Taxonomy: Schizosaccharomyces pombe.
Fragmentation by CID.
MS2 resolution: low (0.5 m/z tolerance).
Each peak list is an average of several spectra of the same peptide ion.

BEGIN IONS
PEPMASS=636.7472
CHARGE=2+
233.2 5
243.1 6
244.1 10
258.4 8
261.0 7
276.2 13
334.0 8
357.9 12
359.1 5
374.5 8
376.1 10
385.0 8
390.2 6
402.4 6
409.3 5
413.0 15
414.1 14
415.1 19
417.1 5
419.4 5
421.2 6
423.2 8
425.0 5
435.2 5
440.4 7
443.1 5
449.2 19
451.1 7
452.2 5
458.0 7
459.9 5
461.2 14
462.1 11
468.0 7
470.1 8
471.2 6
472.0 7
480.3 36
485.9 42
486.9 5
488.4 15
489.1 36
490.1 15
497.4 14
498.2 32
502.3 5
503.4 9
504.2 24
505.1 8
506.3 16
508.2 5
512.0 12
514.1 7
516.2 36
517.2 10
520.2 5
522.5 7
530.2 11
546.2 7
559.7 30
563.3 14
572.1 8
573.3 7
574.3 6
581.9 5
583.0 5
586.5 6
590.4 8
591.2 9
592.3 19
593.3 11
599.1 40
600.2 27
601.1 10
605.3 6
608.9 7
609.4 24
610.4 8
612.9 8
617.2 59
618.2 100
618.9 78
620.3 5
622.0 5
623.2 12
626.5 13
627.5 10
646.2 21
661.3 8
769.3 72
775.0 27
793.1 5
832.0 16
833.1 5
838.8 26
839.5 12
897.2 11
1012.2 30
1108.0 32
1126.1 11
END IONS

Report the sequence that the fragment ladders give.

The precursor at m/z 636.7472 with charge 2+ has a neutral mass of 1271.480 Da.

The y-ion series, read from the C-terminus, with a start of 19.018 (water plus a proton):
y2 276.2: +257.2 = maybe A + W, or E + K/Q, or R + T; order not shown
y3 423.2: +147.0 = F
y4 480.3: +57.1 = G
y5 609.4: +129.1 = E
y 769.3: +159.9 = maybe C + G; order not shown
From the last y ion to the whole peptide (MH+): 503.2 = an open gap

Reading the b ions from the N-terminus, with a proton (1.007) as the start:
b2 261.0: +260.0 = maybe E + M, or F + L/I, or L/I + M(+15.99), or P + Y; order not shown
b3 376.1: +115.1 = D
b4 504.2: +128.1 = K/Q

Sequence with mass gaps: <260.0>D(K/Q)<159.9>EGF<257.2>.

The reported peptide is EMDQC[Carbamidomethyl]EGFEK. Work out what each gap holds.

260.0 = EM (calculated 260.083)
159.9 = C[Carbamidomethyl] (calculated 160.031)
257.2 = EK (calculated 257.138)
Its calculated mass is 1271.480 Da, and the precursor gives 1271.480.

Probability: 0.99
Peaks accounted for: {"a2": 233.2, "b2-H2O": 243.1, "b2": 261.0, "y2": 276.2, "b3": 376.1, "y3": 423.2, "y7 2+": 449.2, "y4": 480.3, "b4": 504.2, "b4 isotope": 505.1, "y5-NH3": 592.3, "y5": 609.4, "y5 isotope": 610.4, "b5-H2O": 646.2, "y6": 769.3}